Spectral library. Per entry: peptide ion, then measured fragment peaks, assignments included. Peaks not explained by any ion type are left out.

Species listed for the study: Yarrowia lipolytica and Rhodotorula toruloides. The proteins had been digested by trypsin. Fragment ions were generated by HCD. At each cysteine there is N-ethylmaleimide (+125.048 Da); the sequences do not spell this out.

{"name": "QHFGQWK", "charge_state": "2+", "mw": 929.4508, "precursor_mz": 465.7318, "MZ": [110.070, 129.101, 130.085, 147.112, 159.091, 248.113, 249.097, 266.123, 316.164, 333.153, 333.191, 395.181, 396.166, 401.702, 453.187, 456.726, 457.218, 470.212, 518.271, 580.260, 581.246, 665.339, 766.344, 767.325, 784.351, 802.400], "rel": [6, 12, 8, 14, 12, 15, 50, 4, 3, 5, 15, 3, 10, 14, 3, 100, 60, 4, 26, 12, 11, 49, 5, 3, 3, 3], "annotation": ["Imm-H", "y1-H2O+", "y1-NH3+", "y1+", "Imm-W", "b2-H2O+", "b2-NH3+", "b2+", "y2-NH3+", "int. FGQ", "y2+", "b3-H2O+", "b3-NH3+", "y6++", "b4-NH3+", "precursor-H2O++", "precursor-NH3++", "b4+", "y4+", "b5-H2O+", "b5-NH3+", "y5+", "b6-H2O+", "b6-NH3+", "b6+", "y6+"]}
Match probability: 0.99

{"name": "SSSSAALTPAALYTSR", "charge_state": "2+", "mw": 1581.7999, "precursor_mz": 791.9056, "MZ": [175.070, 175.118, 402.162, 420.170, 473.196, 491.205, 586.278, 687.331, 705.342, 710.374, 782.896, 878.470, 961.499, 979.518, 1092.600, 1163.640, 1234.671], "rel": [4, 6, 6, 4, 12, 5, 5, 6, 5, 4, 7, 100, 4, 70, 37, 41, 6], "annotation": ["b2+", "y1+", "b5-H2O+", "b5+", "b6-H2O+", "b6+", "b7-H2O+", "b8-H2O+", "b8+", "y6+", "precursor-H2O++", "y8+", "y9-H2O+", "y9+", "y10+", "y11+", "y12+"]}
Match probability: 0.99

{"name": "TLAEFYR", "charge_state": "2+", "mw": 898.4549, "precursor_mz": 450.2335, "MZ": [136.075, 175.118, 187.143, 201.086, 215.138, 286.175, 468.222, 485.249, 614.292, 667.324, 668.300, 685.329, 798.412], "rel": [2, 4, 80, 2, 12, 2, 2, 10, 11, 1, 2, 100, 3], "annotation": ["Imm-Y", "y1+", "a2+", "int. AE", "b2+", "b3+", "y3-NH3+", "y3+", "y4+", "y5-H2O+", "y5-NH3+", "y5+", "y6+"]}
Match probability: 0.95